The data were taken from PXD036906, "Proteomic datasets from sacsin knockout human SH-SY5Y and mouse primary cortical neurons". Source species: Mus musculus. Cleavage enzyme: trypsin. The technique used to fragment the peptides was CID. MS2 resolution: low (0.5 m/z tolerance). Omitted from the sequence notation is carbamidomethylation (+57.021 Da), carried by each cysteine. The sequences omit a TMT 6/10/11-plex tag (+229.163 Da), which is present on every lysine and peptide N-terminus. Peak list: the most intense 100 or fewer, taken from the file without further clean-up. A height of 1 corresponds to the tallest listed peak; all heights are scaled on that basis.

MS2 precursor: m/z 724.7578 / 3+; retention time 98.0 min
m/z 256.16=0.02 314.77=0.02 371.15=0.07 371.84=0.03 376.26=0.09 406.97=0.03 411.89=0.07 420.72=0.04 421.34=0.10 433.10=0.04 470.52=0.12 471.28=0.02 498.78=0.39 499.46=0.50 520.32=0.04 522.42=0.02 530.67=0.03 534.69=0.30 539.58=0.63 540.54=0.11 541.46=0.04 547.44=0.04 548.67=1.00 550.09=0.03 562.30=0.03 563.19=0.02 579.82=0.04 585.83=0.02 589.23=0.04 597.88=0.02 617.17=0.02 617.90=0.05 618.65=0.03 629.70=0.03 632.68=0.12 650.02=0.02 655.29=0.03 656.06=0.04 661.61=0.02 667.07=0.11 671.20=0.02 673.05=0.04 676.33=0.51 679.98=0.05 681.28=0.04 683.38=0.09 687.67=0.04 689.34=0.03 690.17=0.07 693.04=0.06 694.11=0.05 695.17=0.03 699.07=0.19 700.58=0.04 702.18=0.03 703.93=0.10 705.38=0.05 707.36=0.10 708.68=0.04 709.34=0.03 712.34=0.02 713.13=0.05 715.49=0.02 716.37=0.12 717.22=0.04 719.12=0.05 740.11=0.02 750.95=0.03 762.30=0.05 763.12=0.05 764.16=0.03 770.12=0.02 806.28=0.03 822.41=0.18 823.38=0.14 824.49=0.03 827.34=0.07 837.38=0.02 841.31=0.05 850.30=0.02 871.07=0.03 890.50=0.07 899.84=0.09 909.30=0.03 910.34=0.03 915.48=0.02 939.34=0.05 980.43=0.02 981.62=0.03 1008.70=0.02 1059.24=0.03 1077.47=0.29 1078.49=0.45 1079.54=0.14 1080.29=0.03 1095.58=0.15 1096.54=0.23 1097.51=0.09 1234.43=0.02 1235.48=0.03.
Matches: {"NHFLVVGVPASPYSVK": 0.99}
Modified residues: only the fixed ones
Theoretical neutral mass: 2171.2509 Da
Mass error: +0.3 ppm
Intensity explained: 43%
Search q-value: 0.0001
Protein: Protein O-linked-mannose beta-1,2-N-acetylglucosaminyltransferase 1 (Pomgnt1, Q91X88)
Species: Mus musculus
Observed mass: 2171.252 Da
Fragment assignments: b8^2 at 548.67, y8^2 at 539.58, b11^2 at 676.33, b7^2 at 498.78, y8 at 1077.47, y5 at 822.41, b8 at 1095.58, y12^2 at 716.37, b10^2 at 632.68, b6^2 at 470.52, y11^2 or b11-H2O^2 at 667.07, y4-H2O or y12-H2O^2 at 707.36, y1 at 376.26, y3 at 562.30, y7 at 980.43